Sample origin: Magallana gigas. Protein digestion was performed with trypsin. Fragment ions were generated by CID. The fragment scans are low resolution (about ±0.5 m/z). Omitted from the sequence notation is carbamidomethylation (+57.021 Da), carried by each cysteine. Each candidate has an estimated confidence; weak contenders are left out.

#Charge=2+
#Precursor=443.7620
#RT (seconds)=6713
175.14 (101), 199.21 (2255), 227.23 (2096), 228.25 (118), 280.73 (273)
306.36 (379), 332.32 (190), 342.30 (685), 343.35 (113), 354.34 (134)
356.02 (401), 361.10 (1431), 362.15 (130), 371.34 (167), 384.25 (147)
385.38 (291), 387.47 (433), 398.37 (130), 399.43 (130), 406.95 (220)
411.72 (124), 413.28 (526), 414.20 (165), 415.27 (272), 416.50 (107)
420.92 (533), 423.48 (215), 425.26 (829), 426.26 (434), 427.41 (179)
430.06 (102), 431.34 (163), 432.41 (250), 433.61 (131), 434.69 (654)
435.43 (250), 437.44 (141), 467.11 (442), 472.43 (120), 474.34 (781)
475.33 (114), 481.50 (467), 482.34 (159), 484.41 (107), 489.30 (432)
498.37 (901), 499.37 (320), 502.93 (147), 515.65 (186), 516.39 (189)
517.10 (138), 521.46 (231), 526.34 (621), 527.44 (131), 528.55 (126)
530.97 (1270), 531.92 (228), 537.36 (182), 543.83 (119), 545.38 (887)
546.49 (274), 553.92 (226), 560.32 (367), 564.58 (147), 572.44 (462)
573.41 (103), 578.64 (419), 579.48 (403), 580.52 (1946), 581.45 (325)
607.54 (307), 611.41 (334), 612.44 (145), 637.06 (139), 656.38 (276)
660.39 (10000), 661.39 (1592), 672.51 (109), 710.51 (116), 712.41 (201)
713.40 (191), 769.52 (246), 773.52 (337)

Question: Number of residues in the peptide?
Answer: 7 amino acid residues.

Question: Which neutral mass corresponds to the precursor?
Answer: 885.509 Da [(m/z − 1.00728) × 2].

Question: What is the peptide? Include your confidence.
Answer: LLDALWR - very strong

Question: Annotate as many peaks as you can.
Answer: 199.21 a(2), 227.23 b(2), 342.30 b(3), 361.10 y(2), 362.15 y(2) M+1, 413.28 b(4), 414.20 b(4) M+1, 474.34 y(3), 475.33 y(3) M+1, 498.37 a(5), 526.34 b(5), 527.44 b(5) M+1, 545.38 y(4), 546.49 y(4) M+1, 660.39 y(5), 661.39 y(5) M+1, 712.41 b(6), 773.52 y(6)

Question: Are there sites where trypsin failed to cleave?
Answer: No, none.

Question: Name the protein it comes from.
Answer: C-terminal of Roc (COR) domain-containing protein (A0A8W8NS88), residues 698 to 704.

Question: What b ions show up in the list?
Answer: b2, b3, b4, b5 and b6.

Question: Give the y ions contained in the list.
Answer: y2, y3, y4, y5 and y6.